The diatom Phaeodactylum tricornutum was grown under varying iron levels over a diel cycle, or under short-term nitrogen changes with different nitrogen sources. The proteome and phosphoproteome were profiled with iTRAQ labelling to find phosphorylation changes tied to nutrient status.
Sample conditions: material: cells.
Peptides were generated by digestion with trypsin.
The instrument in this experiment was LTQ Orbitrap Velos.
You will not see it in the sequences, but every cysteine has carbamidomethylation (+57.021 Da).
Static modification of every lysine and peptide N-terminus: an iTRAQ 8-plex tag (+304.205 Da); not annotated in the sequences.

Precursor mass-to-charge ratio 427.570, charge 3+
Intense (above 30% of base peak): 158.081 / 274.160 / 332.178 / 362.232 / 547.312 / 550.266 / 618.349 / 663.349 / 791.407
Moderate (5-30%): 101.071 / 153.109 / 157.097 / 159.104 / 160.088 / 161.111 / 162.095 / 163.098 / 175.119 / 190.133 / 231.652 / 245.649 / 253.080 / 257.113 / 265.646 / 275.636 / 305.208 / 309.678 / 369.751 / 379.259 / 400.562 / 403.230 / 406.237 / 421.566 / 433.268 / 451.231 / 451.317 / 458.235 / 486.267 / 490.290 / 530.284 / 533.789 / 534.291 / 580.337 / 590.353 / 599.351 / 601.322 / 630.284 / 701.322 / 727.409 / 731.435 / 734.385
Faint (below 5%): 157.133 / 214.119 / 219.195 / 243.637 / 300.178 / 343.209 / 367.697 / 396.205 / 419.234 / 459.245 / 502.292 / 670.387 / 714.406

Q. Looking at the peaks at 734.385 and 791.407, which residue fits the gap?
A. gap=57.022; residue=glycine (G); residue mass=57.021

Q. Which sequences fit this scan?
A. GQGAIM[+15.9949]EVR
Assignment confidence: 99%

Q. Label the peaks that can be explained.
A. 101.071 is Q immonium | 175.119 is y1 | 243.637 is y4-CH4SO++ | 275.636 is y4++ | 300.178 is y5-CH4SO++ | 332.178 is y5++ | 362.232 is b1 | 367.697 is y6++ | 396.205 is y7++ | 403.230 is y3 | 406.237 is parent-CH4SO+++ | 421.566 is parent-H2O+++ | 451.231 is y8-H2O++ | 486.267 is y4-CH4SO | 490.290 is b2 | 530.284 is b3-NH3 | 547.312 is b3 | 550.266 is y4 | 590.353 is a4 | 599.351 is y5-CH4SO | 601.322 is b4-NH3 | 618.349 is b4 | 663.349 is y5 | 670.387 is y6-CH4SO | 714.406 is b5-NH3 | 727.409 is y7-CH4SO | 731.435 is b5 | 734.385 is y6 | 791.407 is y7